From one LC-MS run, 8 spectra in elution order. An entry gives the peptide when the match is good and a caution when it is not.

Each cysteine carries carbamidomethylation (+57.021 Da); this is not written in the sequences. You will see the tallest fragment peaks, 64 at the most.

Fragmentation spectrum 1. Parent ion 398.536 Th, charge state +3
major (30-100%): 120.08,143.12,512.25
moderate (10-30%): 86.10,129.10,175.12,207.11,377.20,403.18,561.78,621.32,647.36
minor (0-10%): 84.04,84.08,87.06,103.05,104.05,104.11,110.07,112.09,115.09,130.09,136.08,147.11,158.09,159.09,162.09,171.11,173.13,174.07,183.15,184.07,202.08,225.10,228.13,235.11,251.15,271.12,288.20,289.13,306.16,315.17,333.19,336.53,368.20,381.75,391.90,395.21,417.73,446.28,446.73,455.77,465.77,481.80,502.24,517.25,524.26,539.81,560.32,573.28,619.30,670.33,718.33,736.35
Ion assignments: 120.08: imm(F); 512.25: y8++; 143.12: a2; 175.12: y1; 621.32: y5; 377.20: y3; 403.18: int MRD; 561.78: y9++; 171.11: b2; 104.05: imm(M); 306.16: y2; 573.28: b5; 524.26: y4; 446.73: y7++; 718.33: y6-H2O; 158.09: y1-NH3; 502.24: int VMRD; 670.33: b6; 736.35: y6; 289.13: y2-NH3; 112.09: imm(R-NH3)
Ranked matches: {"AVMRDPFAMR": 0.99}
Modified residues: none; Chemical formula: C51H84N16O13S2; Share of listed intensity explained: 62%; Cleavages seen: 9 of 9; Order taken from the database: none

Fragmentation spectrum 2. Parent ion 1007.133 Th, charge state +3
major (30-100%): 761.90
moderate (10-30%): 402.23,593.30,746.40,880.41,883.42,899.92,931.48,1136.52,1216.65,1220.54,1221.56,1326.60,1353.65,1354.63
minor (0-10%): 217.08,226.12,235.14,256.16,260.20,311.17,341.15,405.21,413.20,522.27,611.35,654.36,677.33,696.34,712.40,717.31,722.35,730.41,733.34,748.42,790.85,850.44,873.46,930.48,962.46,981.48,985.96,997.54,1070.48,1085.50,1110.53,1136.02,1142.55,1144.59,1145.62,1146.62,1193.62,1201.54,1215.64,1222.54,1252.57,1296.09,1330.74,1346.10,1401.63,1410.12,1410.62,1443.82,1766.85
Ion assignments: 1353.65: y11; 1136.52: y20++ isotope; 883.42: y15++; 1410.62: y26++ isotope; 962.46: y17++; 256.16: b3; 1136.02: y20++; 1201.54: y21++; 1085.50: y19++; 413.20: y6++; 1346.10: y24++; 1252.57: b13; 677.33: y11++; 1410.12: y26++; 1401.63: y26-NH3++; 696.34: y5
Ranked matches: {"VVGATSTMTMDASPSIDPDKTSETAWYR at M+2": 0.90}
Modified residues: none; Chemical formula: C128H201N33O47S2; Share of listed intensity explained: 24%; Cleavages seen: 11 of 27; Order taken from the database: T5-T7, M10-D11, A12-S13, P14-D17, P18-S22, T24-R28
Looks chimeric with: FREHYFPQDPDFITDEMKEAPSYR (3+), giving 522.27: y4; 593.30: y5; 722.35: y6; 733.34: b5; 850.44: y7; 880.41: b6; 1110.53: y9; 1220.54: b9; 1326.60: y11

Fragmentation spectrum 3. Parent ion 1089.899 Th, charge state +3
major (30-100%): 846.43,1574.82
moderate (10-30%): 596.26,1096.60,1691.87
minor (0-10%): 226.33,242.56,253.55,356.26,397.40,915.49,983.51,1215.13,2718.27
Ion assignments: 846.43: b14++; 1574.82: y13; 1691.87: b14
Ranked matches: {"DDEQKFIQNLSLFLCSFLKEHGQLVEK at M+2": 0.30}

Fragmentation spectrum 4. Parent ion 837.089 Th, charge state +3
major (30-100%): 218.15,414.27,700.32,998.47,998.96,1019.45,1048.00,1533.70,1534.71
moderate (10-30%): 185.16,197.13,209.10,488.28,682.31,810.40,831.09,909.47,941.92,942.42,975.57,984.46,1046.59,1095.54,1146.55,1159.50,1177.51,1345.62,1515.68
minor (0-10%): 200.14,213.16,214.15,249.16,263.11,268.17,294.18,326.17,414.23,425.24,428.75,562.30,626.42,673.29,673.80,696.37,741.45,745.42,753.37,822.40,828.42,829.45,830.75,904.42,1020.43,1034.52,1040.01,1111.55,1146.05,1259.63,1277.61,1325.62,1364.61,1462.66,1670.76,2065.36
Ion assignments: 414.27: y4; 1048.00: b19++; 218.15: y2; 700.32: b6; 1534.71: b14 isotope; 998.47: b18++; 1533.70: b14; 1019.45: b9; 1046.59: y10; 942.42: b17++ isotope; 831.09: parent-NH3+++; 1177.51: b11; 209.10: int AH; 1146.55: b21++ isotope; 941.92: b17++; 197.13: int VP; 488.28: y9++; 1159.50: b11-H2O; 975.57: y9; 185.16: int LV-CO; 1515.68: b14-H2O; 682.31: b12++; 213.16: int LV; 830.75: parent-H2O+++; 904.42: b8; 425.24: int PDLV; 741.45: y7; 268.17: int PVA; 200.14: y2-H2O; 626.42: y6; 673.29: b12-H2O++; 1462.66: b13; 1146.05: b21++; 326.17: int PDL; 1670.76: b15; 745.42: y14++
Ranked matches: {"EREVADGFDGTWVAHPDLVPVAK at M+1": 0.99}
Modified residues: none; Chemical formula: C113H170N30O35; Share of listed intensity explained: 75%; Cleavages seen: 13 of 22; Order taken from the database: E1-D6, G7-F8, G10-T11, P20-V21, A22-K23

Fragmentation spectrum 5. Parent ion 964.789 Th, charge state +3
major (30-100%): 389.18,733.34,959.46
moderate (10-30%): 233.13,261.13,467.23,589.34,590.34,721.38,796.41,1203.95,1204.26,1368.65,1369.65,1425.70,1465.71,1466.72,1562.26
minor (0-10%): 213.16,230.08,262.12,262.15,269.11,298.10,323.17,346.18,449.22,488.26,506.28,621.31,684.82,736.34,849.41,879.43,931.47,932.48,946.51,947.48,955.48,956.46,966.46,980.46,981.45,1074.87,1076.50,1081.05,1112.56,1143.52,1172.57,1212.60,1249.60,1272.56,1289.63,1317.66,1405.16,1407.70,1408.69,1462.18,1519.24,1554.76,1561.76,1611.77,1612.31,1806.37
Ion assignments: 733.34: y12++; 959.46: b8; 1466.72: y12 isotope; 1369.65: y11 isotope; 1368.65: y11; 1465.71: y12; 1425.70: b13; 467.23: int PPGSQ; 796.41: b7; 684.82: y11++; 506.28: y4; 849.41: y7; 1249.60: b22-H2O++; 1143.52: y9; 323.17: int QPP; 966.46: y17++; 449.22: int PDHV; 980.46: y8; 1408.69: b13-NH3; 1407.70: b13-H2O; 262.15: y2; 621.31: y5; 488.26: y4-H2O; 736.34: y6
Ranked matches: {"LAYPDHVYPPGSQPPQYMLDDMISR at M+2": 0.90}
Modified residues: none; Chemical formula: C130H192N32O39S2; Share of listed intensity explained: 49%; Cleavages seen: 11 of 24; Order taken from the database: L1-V7, P9-Q13, P15-Q16, M22-I23, S24-R25

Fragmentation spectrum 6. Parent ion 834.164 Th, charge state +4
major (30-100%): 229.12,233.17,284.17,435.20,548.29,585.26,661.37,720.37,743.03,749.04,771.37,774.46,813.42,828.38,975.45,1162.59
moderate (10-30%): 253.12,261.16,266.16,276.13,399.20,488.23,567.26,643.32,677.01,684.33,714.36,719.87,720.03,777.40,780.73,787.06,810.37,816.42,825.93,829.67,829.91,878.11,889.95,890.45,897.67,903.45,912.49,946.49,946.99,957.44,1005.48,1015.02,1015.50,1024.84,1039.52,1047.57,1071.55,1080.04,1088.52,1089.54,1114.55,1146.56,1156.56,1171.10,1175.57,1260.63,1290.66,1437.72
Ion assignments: 828.38: y8; 975.45: y9; 749.04: b20+++; 284.17: y2; 229.12: int VE; 585.26: y5; 233.17: a2; 720.37: b19+++ isotope; 813.42: b8; 771.37: y7; 1156.56: b11; 946.99: b17++ isotope; 1015.02: b18++; 684.33: y6; 261.16: b2; 720.03: b19+++; 810.37: y8-H2O; 1039.52: y18++; 890.45: b16++ isotope; 266.16: y2-H2O; 912.49: b9; 1175.57: y11; 946.49: b17++; 714.36: b7; 677.01: b18+++; 1024.84: y28+++; 399.20: y3; 889.95: b16++; 643.32: b6; 957.44: y9-H2O; 488.23: y9++; 567.26: y5-H2O; 1080.04: y19-H2O++; 1146.56: y20++; 1260.63: y22++
Ranked matches: {"IFTGHSAVVEDVSWHLLHESLFGSVADDHK at M+1": 0.99}
Modified residues: none; Chemical formula: C151H222N40O46; Share of listed intensity explained: 59%; Cleavages seen: 20 of 29; Order taken from the database: I1-F2, T3-S6, S13-L16, A26-D27, H29-K30

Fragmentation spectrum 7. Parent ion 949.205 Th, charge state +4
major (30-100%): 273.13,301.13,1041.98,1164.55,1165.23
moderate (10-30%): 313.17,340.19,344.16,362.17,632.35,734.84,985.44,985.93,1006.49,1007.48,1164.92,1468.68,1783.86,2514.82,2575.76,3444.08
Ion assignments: 301.13: b2; 273.13: a2; 1041.98: b18++; 1164.55: y11; 985.44: b17++; 1006.49: y9; 340.19: int PIE; 632.35: y5; 344.16: int PYT-H2O; 362.17: int PYT
Ranked matches: {"HYPIEAWAEFASEHSDVLPYTIASAGMADKDLEK at M+2": 0.60}

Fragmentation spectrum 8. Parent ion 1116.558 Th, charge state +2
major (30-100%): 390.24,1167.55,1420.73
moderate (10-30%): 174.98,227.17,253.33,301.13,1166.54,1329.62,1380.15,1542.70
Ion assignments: 390.24: b3; 1167.55: y10 isotope; 1329.62: y11; 1166.54: y10; 1542.70: y13; 227.17: b2; 301.13: int WN
Ranked matches: {"LIYLWNVYGECENFAVLK at M+1": 0.45, "LIYLWN(+0.98)VYGECENFAVLK": 0.45}

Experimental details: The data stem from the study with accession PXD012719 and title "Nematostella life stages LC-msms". Taxonomy: Nematostella vectensis. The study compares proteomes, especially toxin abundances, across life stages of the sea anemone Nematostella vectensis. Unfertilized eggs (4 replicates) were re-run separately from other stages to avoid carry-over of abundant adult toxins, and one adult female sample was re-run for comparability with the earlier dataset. Proteolysis was carried out with trypsin. The instrument was Q Exactive, and the fragmentation method was HCD.